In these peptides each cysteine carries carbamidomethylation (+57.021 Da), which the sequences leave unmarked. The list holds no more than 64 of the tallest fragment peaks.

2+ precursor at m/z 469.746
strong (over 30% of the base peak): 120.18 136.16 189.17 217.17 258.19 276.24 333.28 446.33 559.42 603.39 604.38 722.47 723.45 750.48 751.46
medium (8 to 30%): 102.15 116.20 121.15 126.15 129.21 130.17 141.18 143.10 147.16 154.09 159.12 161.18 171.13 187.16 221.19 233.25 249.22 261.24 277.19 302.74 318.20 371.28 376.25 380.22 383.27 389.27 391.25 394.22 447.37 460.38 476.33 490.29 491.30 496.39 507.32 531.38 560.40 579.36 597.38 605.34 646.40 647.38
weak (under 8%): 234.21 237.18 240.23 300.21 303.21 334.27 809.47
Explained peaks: 147.16 y1, 276.24 y2, 333.28 y3, 446.33 y4, 559.42 y5, 722.47 y6, 217.17 b2, 380.22 b3, 129.21 y1-H2O, 189.17 a2, 136.16 immonium Y, 447.37 y4 13C, 560.40 y5 13C, 723.45 y6 13C
Top hit: SEYLLGEK
Confidence in the match: near certain, 98%
Not ruled out: n/a
Modifications: none | Elemental formula: C42H67N9O15 | Calculated monoisotopic mass: 937.4757 Da | Share of listed intensity explained: 36% | Backbone bonds with an ion: 6 of 7 | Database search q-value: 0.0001 | Protein match: Uncharacterized protein (Nmar_1550, A9A5W8) | Protein positions: 89-96

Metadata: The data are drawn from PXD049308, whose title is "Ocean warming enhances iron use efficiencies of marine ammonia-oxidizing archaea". The sample is from Nitrosopumilus maritimus SCM1. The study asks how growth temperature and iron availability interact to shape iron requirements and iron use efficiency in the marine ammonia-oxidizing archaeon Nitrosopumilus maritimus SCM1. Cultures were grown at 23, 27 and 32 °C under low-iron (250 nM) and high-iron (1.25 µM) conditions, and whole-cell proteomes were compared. Mid-exponential cells; proteins extracted by modified bead-beating method, trypsin digested; LC-MS/MS on Dionex nanoLC coupled to Thermo Orbitrap Fusion. Recorded for this sample: strain: SCM1; material: whole cells; medium: trace metal clean medium with 1 mM ammonia. Protease for the digest: trypsin. The peptides were measured on Orbitrap Fusion. Expect fragment mass errors of up to 0.5 m/z.